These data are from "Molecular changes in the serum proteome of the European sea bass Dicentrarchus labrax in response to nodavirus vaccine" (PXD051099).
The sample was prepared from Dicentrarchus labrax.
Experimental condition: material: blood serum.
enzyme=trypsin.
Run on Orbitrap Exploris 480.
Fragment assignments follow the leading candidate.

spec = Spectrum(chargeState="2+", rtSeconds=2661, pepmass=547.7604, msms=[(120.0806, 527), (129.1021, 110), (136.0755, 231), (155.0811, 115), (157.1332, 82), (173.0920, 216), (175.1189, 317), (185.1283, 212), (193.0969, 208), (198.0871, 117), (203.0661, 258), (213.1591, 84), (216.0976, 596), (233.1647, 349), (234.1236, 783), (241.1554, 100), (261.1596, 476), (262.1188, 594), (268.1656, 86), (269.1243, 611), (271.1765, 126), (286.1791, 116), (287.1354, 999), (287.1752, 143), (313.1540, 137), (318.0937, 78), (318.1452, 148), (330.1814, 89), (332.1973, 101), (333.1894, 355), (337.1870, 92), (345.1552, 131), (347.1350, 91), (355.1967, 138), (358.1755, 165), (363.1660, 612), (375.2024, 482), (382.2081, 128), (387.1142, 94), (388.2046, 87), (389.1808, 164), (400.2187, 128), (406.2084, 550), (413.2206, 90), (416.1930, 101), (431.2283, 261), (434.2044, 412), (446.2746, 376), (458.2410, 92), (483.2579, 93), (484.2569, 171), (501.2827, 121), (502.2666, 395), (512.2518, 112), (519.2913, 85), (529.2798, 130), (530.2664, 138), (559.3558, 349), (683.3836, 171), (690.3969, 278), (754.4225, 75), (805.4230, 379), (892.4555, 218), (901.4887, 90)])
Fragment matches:
175.1189,y1 +R
333.1894,y3 +GT
446.2746,y4 +I
559.3558,y5 +L
690.3969,y6 +M
805.4230,y7 +D
892.4555,y8 +S
203.0661,b2 +SN[Deamidated]
271.1765,y5-H2O^2+
337.1870,y6-NH3^2+
387.1142,b4-H2O
Candidate: SN[Deamidated]SDMLIGTR, 0.98
PTMs: deamidation on N2 | Formula: C43H75N13O18S | Explained intensity: 18% | Backbone bonds with an ion: 7 of 9 | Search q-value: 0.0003 | From protein: Sushi domain-containing protein (A0A8C4NNZ1) | Stretches of unproven order: S1-N2, G8-T9